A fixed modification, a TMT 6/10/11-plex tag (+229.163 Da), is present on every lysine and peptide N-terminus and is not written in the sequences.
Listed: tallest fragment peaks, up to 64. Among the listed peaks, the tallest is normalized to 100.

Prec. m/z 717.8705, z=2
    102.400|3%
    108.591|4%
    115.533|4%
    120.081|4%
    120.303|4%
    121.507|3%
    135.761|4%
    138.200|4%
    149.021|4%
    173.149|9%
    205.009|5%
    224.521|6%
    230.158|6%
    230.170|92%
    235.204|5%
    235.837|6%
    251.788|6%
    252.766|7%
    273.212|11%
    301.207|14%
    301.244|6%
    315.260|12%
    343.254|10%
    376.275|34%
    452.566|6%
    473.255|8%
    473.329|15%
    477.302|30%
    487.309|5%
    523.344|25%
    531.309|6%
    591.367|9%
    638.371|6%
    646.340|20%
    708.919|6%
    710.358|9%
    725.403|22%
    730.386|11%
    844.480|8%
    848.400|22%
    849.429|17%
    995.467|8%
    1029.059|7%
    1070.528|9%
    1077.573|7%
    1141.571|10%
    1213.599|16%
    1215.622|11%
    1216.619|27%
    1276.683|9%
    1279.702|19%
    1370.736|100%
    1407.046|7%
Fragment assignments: 120.081 (imm(F)), 230.170 (cleaved tag), 273.212 (a1), 301.207 (b1), 376.275 (y1), 523.344 (y2), 531.309 (b3-CH4SO), 638.371 (y3), 646.340 (b4-CH4SO), 725.403 (y4), 848.400 (b6-CH4SO), 995.467 (b7-CH4SO), 1070.528 (y7-CH4SO)
Likeliest peptide: AM(ox)FDSDFK
Estimated probability: 99%
Elemental formula: C59[13C]8H101N11[15N]2O19S | Monoisotopic mass: 1433.7266 Da | Error: -0.1 ppm | Share of listed intensity explained: 38% | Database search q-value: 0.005 | Organism: Canis lupus | Order not shown by the fragments: M2-D4

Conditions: The sample material stems from Canis lupus familiaris. The sample: strain: MDCK-II. Digestion of the proteins employed trypsin. MS used: Orbitrap Fusion Lumos.